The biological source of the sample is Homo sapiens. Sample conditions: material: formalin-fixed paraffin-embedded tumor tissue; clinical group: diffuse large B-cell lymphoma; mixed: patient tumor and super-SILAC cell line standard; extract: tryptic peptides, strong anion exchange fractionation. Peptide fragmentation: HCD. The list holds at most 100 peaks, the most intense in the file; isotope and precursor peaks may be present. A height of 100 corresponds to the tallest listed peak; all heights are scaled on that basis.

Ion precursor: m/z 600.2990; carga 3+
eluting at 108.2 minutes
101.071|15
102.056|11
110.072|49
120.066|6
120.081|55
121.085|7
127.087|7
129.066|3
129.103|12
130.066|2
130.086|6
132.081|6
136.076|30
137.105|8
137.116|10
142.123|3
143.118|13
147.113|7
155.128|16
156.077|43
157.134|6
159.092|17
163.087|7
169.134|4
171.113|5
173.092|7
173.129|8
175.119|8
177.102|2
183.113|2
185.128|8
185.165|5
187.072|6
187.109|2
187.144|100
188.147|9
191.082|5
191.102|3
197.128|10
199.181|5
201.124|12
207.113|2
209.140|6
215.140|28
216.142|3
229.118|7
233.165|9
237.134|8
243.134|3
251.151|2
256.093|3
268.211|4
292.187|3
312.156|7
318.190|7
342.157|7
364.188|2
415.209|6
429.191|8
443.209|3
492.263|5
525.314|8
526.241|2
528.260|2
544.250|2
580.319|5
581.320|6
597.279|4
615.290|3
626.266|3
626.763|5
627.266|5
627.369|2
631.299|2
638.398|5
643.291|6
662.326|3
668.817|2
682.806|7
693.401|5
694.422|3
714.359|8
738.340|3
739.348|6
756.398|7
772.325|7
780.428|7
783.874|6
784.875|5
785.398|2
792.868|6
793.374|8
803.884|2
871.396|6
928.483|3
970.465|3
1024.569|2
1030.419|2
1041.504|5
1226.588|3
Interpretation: TIFTGHTAVVEDVSWH 99%
PTMs: none
Calculated monoisotopic mass: 1797.8686 Da
Precursor mass error: +3.6 ppm
Explained intensity: 54%
Bond coverage: 11 of 15
Protein's organism: Homo sapiens
Annotation:
156.077	y1
342.157	y2
429.191	y3
528.260	y4
643.291	y5
772.325	y6
871.396	y7
970.465	y8
1041.504	y9
668.817	y12^2
792.868	y14^2
215.140	b2
415.209	b8^2
928.483	b9
631.299	y11-18^2
783.874	y14-18^2
197.128	b2-18
187.144	a2
143.118	int. AV-28
171.113	int. AV
173.092	int. TA
187.109	int. VS
201.124	int. VE-28
229.118	int. VE
102.056	imm. E
110.072	imm. H
120.081	imm. F
159.092	imm. W
121.085	imm. F isotope
188.147	a2 isotope
216.142	b2 isotope
793.374	y14^2 isotope